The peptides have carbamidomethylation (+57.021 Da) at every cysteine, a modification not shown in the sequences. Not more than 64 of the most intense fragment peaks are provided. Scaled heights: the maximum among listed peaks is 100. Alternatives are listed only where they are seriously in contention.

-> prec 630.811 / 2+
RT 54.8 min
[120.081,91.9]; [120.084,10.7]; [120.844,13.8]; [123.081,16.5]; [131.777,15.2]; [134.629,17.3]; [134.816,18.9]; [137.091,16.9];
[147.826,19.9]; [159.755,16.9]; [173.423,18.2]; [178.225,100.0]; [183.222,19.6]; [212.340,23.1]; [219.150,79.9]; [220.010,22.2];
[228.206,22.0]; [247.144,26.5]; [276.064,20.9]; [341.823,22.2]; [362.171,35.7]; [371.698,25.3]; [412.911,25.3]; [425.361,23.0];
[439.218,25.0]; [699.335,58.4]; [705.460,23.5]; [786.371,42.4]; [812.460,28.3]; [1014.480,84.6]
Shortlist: {"FVDISPYYEK": "99%"}
PTMs: none
Chemical formula: C61H85N11O18
Theoretical neutral mass: 1259.6074 Da
Explained intensity: 46%
Cleavages seen: 5 of 9
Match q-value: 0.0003
Stretches of unproven order: F1-V2, P6-Y7, Y8-K10
Marked peaks: 120.081: F immonium | 1014.480: y8 | 219.150: a2 | 699.335: y5 | 786.371: y6 | 362.171: b3 | 247.144: b2 | 439.218: y3

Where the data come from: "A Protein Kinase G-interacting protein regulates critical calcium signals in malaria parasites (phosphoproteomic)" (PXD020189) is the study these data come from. The sample was sourced from Plasmodium berghei ANKA. Sample details: strain: ANKA. Peptides were produced with trypsin as the protease. Instrument used: Orbitrap Fusion Lumos.